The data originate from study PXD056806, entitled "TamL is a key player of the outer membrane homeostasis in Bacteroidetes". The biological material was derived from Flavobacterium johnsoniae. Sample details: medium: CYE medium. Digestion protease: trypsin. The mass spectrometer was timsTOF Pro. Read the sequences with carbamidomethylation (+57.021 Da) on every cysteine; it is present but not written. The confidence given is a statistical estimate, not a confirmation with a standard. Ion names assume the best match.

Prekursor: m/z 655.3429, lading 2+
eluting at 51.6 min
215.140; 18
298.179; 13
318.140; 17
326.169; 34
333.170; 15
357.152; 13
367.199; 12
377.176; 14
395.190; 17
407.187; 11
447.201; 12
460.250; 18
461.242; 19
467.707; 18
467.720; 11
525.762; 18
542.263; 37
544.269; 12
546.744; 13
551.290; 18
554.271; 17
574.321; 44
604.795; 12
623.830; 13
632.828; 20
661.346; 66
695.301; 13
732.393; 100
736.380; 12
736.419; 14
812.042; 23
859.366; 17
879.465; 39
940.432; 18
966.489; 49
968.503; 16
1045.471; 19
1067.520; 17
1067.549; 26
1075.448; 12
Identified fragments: 461.242 y4; 574.321 y5 +L; 661.346 y6 +S; 732.393 y7 +A; 879.465 y8 +F; 966.489 y9 +S; 1067.549 y10 +T; 525.762 y10-NH3²⁺; 326.169 b3-H2O; 215.140 a2
Proposed sequence: EITSFASLQEGK
Reliability: probable
Modified residues: none
Mass error: +11.5 ppm
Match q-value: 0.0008
Neutral mass: 1308.671 Da
Stretches of unproven order: E1-I2, Q9-K12